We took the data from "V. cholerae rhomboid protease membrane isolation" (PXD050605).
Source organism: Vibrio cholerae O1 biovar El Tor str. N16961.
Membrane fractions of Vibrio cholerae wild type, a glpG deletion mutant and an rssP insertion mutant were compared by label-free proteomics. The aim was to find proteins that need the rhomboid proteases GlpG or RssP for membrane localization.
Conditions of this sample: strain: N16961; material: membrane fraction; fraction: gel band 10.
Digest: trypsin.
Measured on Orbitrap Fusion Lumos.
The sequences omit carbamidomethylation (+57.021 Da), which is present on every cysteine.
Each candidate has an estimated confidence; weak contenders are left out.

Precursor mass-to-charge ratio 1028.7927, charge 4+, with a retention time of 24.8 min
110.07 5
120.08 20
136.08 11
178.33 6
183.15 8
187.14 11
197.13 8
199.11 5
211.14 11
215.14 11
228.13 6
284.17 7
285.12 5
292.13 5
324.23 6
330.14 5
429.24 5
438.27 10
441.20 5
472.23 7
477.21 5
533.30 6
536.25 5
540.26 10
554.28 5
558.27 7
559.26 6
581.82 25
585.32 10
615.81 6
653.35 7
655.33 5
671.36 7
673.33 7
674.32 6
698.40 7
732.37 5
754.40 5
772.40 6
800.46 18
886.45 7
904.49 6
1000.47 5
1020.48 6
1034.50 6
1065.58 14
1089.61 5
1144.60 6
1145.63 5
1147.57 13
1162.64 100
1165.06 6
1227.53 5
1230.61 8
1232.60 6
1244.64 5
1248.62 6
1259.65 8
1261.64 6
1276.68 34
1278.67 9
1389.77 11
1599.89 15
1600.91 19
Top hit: LTVDELTGGNFTITNGGVFGSLMSTPIINPPQAAILGMHK
Chance of being right: 0.90
Alternative assignments: none found
Chemical formula: C183H295N47O56S2
Error: +7.2 ppm
Matched intensity: 71%
Backbone bonds with an ion: 17 of 39
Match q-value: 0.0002
Marked peaks:
imm(H): 110.07
imm(F): 120.08
int PI-28: 183.15
a2: 187.14
b2-18: 197.13
int TP: 199.11
int PI: 211.14
b2: 215.14
int IN: 228.13
y2: 284.17
int TGGN: 330.14
b4: 429.24
int PIIN: 438.27
y4: 472.23
y10(2+): 533.30
b5-18: 540.26
b5: 558.27
y11(2+): 581.82
y5: 585.32
b6-18: 653.35
b6: 671.36
y6: 698.40
b7-18: 754.40
b7: 772.40
y15(2+): 800.46
b9: 886.45
y10: 1065.58
b11: 1147.57
y11: 1162.64
b12-18: 1230.61
b12: 1248.62
y12-17: 1259.65
y12: 1276.68
y13: 1389.77
y15: 1599.89